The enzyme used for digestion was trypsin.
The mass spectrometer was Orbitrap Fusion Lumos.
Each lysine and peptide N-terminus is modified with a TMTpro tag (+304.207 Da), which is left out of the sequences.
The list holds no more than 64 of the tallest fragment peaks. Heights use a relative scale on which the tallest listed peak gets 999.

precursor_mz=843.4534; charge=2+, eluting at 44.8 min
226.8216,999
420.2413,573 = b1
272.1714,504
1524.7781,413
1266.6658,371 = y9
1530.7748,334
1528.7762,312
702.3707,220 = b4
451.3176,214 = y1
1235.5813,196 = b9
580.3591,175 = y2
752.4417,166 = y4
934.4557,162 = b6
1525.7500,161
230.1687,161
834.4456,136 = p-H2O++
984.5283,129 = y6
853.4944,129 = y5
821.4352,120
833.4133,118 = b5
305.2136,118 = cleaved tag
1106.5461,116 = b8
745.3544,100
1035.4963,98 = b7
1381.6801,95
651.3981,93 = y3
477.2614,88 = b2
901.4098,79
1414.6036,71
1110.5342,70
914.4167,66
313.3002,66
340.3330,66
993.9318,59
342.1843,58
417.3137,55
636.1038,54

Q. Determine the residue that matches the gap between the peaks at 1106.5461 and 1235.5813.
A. The two peaks differ by 129.0352; this matches glutamate (E), residue mass 129.0426.

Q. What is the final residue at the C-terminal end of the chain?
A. Lysine, written K.

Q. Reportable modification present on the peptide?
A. No.

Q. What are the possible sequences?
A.
  DGPQMTTAEK (confidence 0.99)

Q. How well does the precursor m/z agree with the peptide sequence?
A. Computed m/z 843.4548, giving -1.7 ppm error.

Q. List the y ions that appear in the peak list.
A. y1, y2, y3, y4, y5, y6 and y9.

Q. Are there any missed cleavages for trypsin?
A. No, none.